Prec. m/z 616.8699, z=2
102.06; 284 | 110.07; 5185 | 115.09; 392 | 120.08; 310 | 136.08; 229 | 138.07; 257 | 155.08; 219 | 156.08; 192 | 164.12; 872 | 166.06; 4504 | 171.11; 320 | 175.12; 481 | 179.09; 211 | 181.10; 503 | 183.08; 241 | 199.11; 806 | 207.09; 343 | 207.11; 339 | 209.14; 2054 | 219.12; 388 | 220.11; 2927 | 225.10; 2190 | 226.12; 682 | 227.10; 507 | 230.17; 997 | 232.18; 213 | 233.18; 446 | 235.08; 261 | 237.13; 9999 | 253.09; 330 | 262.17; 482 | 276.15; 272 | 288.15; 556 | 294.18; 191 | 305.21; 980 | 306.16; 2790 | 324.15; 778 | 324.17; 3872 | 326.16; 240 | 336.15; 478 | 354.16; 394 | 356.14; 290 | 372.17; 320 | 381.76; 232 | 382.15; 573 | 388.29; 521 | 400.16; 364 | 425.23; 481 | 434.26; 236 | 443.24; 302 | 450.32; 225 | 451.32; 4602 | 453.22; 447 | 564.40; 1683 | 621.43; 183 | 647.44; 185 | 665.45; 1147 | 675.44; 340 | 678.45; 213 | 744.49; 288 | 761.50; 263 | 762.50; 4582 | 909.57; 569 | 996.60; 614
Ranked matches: {"VHSFPTLK(+304.21)": "99%"}
Mods: a TMTpro tag on K8 | Mass error: +0.2 ppm | Explained intensity: 67% | Bond coverage: 6 of 7 | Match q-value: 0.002
Identified fragments:
451.32,y1
564.40,y2
665.45,y3
762.50,y4
381.76,y4²⁺
909.57,y5
996.60,y6
237.13,b2
324.17,b3
647.44,y3-H2O
744.49,y4-H2O
219.12,b2-H2O
306.16,b3-H2O
453.22,b4-H2O
209.14,a2
171.11,int(PT-CO)
181.10,int(PT-H2O)
199.11,int(PT)
207.09,int(HS-H2O)
225.10,int(HS)
354.16,int(HSF-H2O)
372.17,int(HSF)
110.07,Imm-H
120.08,Imm-F
305.21,whole tag

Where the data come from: Sample: Homo sapiens. Recorded for this sample: strain: PC3; fraction: 12. The digesting enzyme was trypsin. Mass spectrometer: Q Exactive. Fragmentation method: HCD.